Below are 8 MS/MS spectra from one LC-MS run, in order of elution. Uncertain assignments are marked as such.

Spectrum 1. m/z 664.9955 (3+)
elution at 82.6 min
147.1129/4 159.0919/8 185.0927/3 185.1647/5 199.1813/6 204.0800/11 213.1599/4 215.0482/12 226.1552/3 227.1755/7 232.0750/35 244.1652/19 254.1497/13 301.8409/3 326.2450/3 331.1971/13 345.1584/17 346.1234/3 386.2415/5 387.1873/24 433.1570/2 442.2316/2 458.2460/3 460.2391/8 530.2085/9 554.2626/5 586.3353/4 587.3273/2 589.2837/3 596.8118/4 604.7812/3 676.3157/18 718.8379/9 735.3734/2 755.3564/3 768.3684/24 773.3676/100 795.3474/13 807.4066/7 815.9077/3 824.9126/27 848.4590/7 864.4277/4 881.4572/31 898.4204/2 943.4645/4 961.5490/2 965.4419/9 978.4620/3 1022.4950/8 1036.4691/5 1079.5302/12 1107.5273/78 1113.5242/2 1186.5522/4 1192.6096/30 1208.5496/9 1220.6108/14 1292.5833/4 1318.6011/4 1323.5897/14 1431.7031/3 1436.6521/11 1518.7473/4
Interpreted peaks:
ion	m/z
y_1 +K	147.1129
y_2 +P	244.1652
y_3 +S	331.1971
y_4 +E	460.2391
y_5 +E	589.2837
y_6 +S	676.3157
y_7 +P	773.3676
y_7++	387.1873
y_9 +GI	943.4645
y_12 +D[Cation:Na]GW	1323.5897
y_13 +I	1436.6521
y_13++	718.8379
y_14++ +V	768.3684
y_15++ +I	824.9126
y_16++ +L	881.4572
b_2 +AC[Carbamidomethyl]	232.0750
b_3 +L	345.1584
b_4 +I	458.2460
b_7 +VID[Cation:Na]	807.4066
b_8 +G	864.4277
b_10 +WG	1107.5273
b_11 +I	1220.6108
y_2-H2O	226.1552
y_4-H2O	442.2316
y_7-H2O	755.3564
y_15-H2O++	815.9077
a_2	204.0800
a_10	1079.5302
a_11	1192.6096
int PS	185.0927
int IV-CO	185.1647
int LI-CO	199.1813
int IV	213.1599
int LI	227.1755
int LIV	326.2450
int SEE	346.1234
int SEES	433.1570
int PSEES	530.2085
imm W	159.0919
Possible sequences: {"AC[Carbamidomethyl]LIVIDGWGIPSEESPK, carrying a sodium ion in place of a proton (+21.982 Da) at an undetermined site": "90%"}
Species: Sordaria macrospora

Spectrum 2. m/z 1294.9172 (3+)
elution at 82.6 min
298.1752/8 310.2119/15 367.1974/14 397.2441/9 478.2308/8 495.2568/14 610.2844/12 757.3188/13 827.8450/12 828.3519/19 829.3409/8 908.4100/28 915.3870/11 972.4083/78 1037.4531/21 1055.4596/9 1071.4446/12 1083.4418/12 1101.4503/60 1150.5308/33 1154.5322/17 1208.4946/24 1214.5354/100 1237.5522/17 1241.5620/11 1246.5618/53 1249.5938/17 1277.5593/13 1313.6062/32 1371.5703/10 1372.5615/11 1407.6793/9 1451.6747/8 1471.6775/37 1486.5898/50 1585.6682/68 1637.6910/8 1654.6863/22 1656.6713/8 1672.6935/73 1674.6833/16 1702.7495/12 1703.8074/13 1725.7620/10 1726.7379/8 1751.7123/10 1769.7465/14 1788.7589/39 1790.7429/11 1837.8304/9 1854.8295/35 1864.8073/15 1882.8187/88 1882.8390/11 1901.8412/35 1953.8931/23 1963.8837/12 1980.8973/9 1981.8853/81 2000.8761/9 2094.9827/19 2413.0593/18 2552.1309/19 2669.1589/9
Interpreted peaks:
ion	m/z
y_3 +YGK	367.1974
y_4 +Q	495.2568
y_5 +D	610.2844
y_6 +M[Oxidation]	757.3188
y_7 +A	828.3519
y_8 +S	915.3870
y_9 +G	972.4083
y_10 +E	1101.4503
y_11 +L	1214.5354
y_12 +V	1313.6062
y_14 +GT	1471.6775
y_17 +SDD	1788.7589
y_18 +L	1901.8412
b_9	1071.4446
b_10 +H	1208.4946
b_11 +Y	1371.5703
b_12 +D	1486.5898
b_13 +V	1585.6682
b_14 +S	1672.6935
b_15 +P	1769.7465
b_16 +L	1882.8187
b_17 +V	1981.8853
b_18 +L	2094.9827
y_4-NH3	478.2308
y_9-CH4SO	908.4100
y_10-CH4SO	1037.4531
y_10-H2O	1083.4418
y_11-CH4SO	1150.5308
y_14-CH4SO	1407.6793
b_14-H2O	1654.6863
b_14-H2O++	827.8450
b_15-H2O	1751.7123
b_16-H2O	1864.8073
b_17-H2O	1963.8837
b_23-H2O	2552.1309
a_16	1854.8295
a_17	1953.8931
int SPL	298.1752
int PLV	310.2119
int VSPL	397.2441
Possible sequences: {"C[Pyro-carbamidomethyl]C[Carbamidomethyl]KPGGWIEHYDVSPLVLSDDGTVLEGSAM[Oxidation]DQYGK": "65%"}

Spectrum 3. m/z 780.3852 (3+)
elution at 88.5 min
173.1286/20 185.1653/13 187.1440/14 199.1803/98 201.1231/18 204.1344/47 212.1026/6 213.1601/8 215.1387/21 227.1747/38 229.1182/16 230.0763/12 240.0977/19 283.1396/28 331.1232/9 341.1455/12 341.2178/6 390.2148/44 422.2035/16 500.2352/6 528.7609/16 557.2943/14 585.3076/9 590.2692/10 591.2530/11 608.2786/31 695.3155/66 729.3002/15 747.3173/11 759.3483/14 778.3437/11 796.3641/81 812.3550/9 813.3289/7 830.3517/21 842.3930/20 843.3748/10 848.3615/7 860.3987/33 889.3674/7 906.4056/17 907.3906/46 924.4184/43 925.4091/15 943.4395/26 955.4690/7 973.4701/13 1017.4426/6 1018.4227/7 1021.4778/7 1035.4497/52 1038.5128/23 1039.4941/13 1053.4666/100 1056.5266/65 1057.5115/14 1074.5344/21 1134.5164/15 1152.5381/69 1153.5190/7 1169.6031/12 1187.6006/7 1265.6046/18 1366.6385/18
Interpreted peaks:
ion	m/z
y_2 +GK	204.1344
y_3 +W	390.2148
y_4 +W[Dioxidation]	608.2786
y_5 +S	695.3155
y_6 +T	796.3641
y_7 +Q	924.4184
y_8 +E	1053.4666
y_9 +V	1152.5381
y_10 +L	1265.6046
y_11 +T	1366.6385
b_2 +LI	227.1747
b_3 +N	341.2178
b_5 +DT	557.2943
b_7 +SD	759.3483
b_8 +T	860.3987
b_9 +L	973.4701
b_10 +T	1074.5344
b_11 +L	1187.6006
y_4-H2O	590.2692
y_4-NH3	591.2530
y_6-H2O	778.3437
y_7-H2O	906.4056
y_7-NH3	907.3906
y_8-H2O	1035.4497
y_9-H2O	1134.5164
b_8-H2O	842.3930
b_8-NH3	843.3748
b_9-H2O	955.4690
b_10-H2O	1056.5266
b_10-NH3	1057.5115
b_11-H2O	1169.6031
a_2	199.1803
int LV-CO	185.1653
int TL-CO	187.1440
int VE-CO	201.1231
int LV	213.1601
int TL	215.1387
int VE	229.1182
int ND	230.0763
int NDT	331.1232
Possible sequences: {"LINDTSDTLTLVEQTSW[Dioxidation]WGK": "60%", "LINDTSDTLTLVEQTSWW[Dioxidation]GK": "30%"}
Same sequence; the site is what is uncertain.
Species: Sordaria macrospora

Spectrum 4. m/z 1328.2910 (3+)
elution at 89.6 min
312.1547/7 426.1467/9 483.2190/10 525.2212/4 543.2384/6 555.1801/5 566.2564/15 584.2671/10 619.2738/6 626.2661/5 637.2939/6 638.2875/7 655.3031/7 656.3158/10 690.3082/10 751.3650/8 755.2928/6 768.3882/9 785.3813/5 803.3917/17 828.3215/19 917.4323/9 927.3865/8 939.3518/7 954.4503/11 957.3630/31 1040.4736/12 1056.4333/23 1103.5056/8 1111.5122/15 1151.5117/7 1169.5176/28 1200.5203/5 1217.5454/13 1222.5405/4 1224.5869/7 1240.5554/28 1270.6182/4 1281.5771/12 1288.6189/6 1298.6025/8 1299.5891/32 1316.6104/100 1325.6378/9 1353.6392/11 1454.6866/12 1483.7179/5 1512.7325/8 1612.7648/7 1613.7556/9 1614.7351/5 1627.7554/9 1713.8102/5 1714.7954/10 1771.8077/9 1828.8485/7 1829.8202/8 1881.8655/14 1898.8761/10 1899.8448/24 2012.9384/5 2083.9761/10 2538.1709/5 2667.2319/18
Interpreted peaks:
ion	m/z
y_2 +C[Glutathione]K	555.1801
y_4 +TV	755.2928
y_6 +SD	957.3630
y_7 +V	1056.4333
y_8 +L	1169.5176
y_9 +A	1240.5554
y_10 +L	1353.6392
y_11 +T	1454.6866
y_13 +GT	1612.7648
y_14 +T	1713.8102
y_15 +D	1828.8485
y_17 +IA	2012.9384
y_24	2667.2319
b_6	619.2738
b_7 +A	690.3082
b_8 +I	803.3917
b_9 +N	917.4323
b_11 +GE	1103.5056
b_12 +N	1217.5454
b_13 +V	1316.6104
b_15 +PV	1512.7325
b_16 +D	1627.7554
b_19 +GNT	1899.8448
b_21 +AI	2083.9761
y_6-H2O	939.3518
y_8-H2O	1151.5117
y_9-H2O	1222.5405
b_8-H2O	785.3813
b_12-NH3	1200.5203
b_13-H2O	1298.6025
b_13-NH3	1299.5891
b_19-H2O	1881.8655
a_13	1288.6189
int PVD	312.1547
int PVDGN	483.2190
int PSESAA	543.2384
int PVDGNT	584.2671
y_13 iso1	1613.7556
Possible sequences: {"FPSESAAINGENVPVDGNTAIADTGTTLALVSDTVC[Glutathione]K": "90%"}
Theoretical neutral mass: 3981.8460 Da
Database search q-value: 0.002
Species: Sordaria macrospora

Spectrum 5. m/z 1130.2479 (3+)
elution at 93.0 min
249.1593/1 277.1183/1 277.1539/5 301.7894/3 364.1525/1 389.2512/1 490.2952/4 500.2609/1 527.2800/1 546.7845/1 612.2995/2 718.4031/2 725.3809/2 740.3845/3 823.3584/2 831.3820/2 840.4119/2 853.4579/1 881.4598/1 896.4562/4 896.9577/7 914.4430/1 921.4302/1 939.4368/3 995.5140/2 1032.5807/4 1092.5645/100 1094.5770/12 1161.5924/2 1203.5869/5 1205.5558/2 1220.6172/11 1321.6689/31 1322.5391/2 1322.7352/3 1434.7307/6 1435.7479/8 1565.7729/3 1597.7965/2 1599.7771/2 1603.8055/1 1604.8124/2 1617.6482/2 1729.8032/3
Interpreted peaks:
ion	m/z
y_4	490.2952
y_6 +LD	718.4031
y_7 +Y	881.4598
y_8 +N	995.5140
y_9 +P	1092.5645
y_9++	546.7845
y_10 +Q	1220.6172
y_11 +T	1321.6689
y_12 +L	1434.7307
y_13 +Y	1597.7965
y_20++	1161.5924
y_25++	1435.7479
b_8	939.4368
b_16++	896.4562
y_10-NH3	1203.5869
b_8-H2O	921.4302
int LY-CO	249.1593
int FE	277.1183
int LY	277.1539
int FES	364.1525
int PAETVN	612.2995
b_16++ iso1	896.9577
Possible sequences: {"ELFESSFVKPAETVNLYLTQPNYLDT[Formyl]TLK": "20%", "ELFESSFVKPAETVNLYLTQPNYLDTT[Formyl]LK": "20%"}
Same sequence; the site is what is uncertain.

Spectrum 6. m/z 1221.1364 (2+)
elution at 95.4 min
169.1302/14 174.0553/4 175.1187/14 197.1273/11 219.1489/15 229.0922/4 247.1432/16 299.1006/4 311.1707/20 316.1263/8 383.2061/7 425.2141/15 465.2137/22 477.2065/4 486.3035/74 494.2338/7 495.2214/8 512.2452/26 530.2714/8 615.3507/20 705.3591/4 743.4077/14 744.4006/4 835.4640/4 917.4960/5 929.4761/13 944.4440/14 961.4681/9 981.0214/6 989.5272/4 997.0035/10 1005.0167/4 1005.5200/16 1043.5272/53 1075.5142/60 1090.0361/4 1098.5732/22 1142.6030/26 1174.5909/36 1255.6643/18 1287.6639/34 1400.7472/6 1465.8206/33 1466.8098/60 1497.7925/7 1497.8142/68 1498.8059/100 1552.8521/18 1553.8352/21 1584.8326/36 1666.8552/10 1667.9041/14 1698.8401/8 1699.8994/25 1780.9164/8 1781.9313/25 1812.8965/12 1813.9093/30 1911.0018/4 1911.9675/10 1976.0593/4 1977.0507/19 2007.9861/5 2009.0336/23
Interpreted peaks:
ion	m/z
y_1 +R	175.1187
y_4 +PTL	486.3035
y_5 +E	615.3507
y_6 +Q	743.4077
y_7 +W[Dioxidation]	961.4681
y_8 +N	1075.5142
y_9 +V	1174.5909
y_10 +L	1287.6639
y_11 +L	1400.7472
y_12 +P	1497.8142
y_13 +S	1584.8326
y_15 +NN	1812.8965
y_16 +V	1911.9675
y_17 +P	2009.0336
y_17++	1005.0167
b_2 +VF	247.1432
b_4 +WP	530.2714
b_8	944.4440
b_14	1698.8401
a_2	219.1489
int PVN	311.1707
int NNS	316.1263
int WPV	383.2061
int PVNN	425.2141
int PVNNS	512.2452
y_12 iso1	1498.8059
Possible sequences: {"VFWPVNNSPLLVNW[Dioxidation]QEPTLR": "85%"}
Theoretical neutral mass: 2440.2539 Da
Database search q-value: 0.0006
Species: Sordaria macrospora

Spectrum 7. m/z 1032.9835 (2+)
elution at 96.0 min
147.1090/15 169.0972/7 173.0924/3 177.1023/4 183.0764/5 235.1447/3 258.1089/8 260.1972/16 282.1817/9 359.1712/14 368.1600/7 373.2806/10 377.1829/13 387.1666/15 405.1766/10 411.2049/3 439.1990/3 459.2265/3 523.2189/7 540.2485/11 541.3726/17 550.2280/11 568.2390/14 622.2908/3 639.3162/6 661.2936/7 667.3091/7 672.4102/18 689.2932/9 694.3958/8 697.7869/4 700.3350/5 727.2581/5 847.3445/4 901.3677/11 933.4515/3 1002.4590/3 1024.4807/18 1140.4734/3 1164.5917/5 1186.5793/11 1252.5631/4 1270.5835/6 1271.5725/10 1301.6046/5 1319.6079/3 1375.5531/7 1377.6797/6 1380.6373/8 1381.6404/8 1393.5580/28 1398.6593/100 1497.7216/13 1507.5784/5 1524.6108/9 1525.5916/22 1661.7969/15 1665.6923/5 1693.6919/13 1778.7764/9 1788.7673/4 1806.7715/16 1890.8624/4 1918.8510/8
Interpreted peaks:
ion	m/z
y_2 +LK	260.1972
y_3 +L	373.2806
y_5 +PA	541.3726
y_6 +M	672.4102
y_10	1186.5793
y_11 +D	1301.6046
y_12 +P	1398.6593
y_13 +V	1497.7216
b_3 +EAG	258.1089
b_4 +F	405.1766
b_5 +Y	568.2390
b_6 +V	667.3091
b_12	1393.5580
b_17	1918.8510
y_12-H2O	1380.6373
y_12-NH3	1381.6404
b_2-H2O	183.0764
b_4-H2O	387.1666
b_5-H2O	550.2280
b_12-H2O	1375.5531
a_2	173.0924
a_4	377.1829
a_5	540.2485
a_6	639.3162
a_17	1890.8624
int PA	169.0972
int PAL	282.1817
int GFY	368.1600
int AGFY	439.1990
int PDTFE[Cation:Na]D	727.2581
Possible sequences: {"EAGFYVPDTFEDMPALLK with a sodium ion in place of a proton (+21.982 Da) (unlocalised)": "90%"}
Species: Sordaria macrospora

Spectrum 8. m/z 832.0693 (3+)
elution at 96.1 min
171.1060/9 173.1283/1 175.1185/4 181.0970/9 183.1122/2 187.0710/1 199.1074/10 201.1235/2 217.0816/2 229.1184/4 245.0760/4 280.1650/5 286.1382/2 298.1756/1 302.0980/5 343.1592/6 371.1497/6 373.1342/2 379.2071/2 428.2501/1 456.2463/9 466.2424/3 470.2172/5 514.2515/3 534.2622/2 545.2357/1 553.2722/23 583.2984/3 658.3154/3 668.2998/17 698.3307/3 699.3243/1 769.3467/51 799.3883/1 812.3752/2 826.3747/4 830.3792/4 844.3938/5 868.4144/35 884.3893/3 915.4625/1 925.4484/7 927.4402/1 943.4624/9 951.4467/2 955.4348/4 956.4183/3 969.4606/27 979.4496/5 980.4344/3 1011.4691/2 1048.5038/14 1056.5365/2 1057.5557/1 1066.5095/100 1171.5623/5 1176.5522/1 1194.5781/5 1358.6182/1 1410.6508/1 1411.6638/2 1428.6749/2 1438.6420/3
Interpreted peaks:
ion	m/z
y_1 +R	175.1185
y_3 +GF	379.2071
y_4 +S	466.2424
y_5 +S	553.2722
y_6 +D	668.2998
y_7 +T	769.3467
y_8 +V	868.4144
y_9 +T	969.4606
y_10 +P	1066.5095
y_12 +GA	1194.5781
y_14 +DE	1438.6420
b_5	456.2463
b_6 +W[Oxidation]	658.3154
b_7 +W	844.3938
b_8 +V	943.4624
b_9 +L	1056.5365
b_10 +D	1171.5623
b_13 +EGA	1428.6749
y_9-H2O	951.4467
y_10-H2O	1048.5038
y_12-H2O	1176.5522
y_18-NH3++	1011.4691
b_7-H2O	826.3747
b_8-H2O	925.4484
b_13-H2O	1410.6508
a_5	428.2501
int TV-CO	173.1283
int PT-H2O	181.0970
int TV-H2O	183.1122
int EG	187.0710
int PT	199.1074
int TV	201.1235
int TD	217.0816
int LD	229.1184
int DE	245.0760
int PTV-H2O	280.1650
int LGD	286.1382
int PTV	298.1756
int DEG	302.0980
int GLGD	343.1592
int DEGA	373.1342
int PTVTD	514.2515
b_13-H2O iso1	1411.6638
Possible sequences: {"IGLGDW[Oxidation]WVLDEGAPTVTDSSGFR": "70%"}

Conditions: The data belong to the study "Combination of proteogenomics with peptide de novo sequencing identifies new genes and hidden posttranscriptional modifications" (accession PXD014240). The sample derives from Sordaria macrospora. The sample: strain: R19027 (wild type); genotype: wild type; genome: PRJNA391581; material: mycelium; time: 7 days; medium: BMM liquid medium; method: trypsin digestion, pH 8. Protease used: trypsin.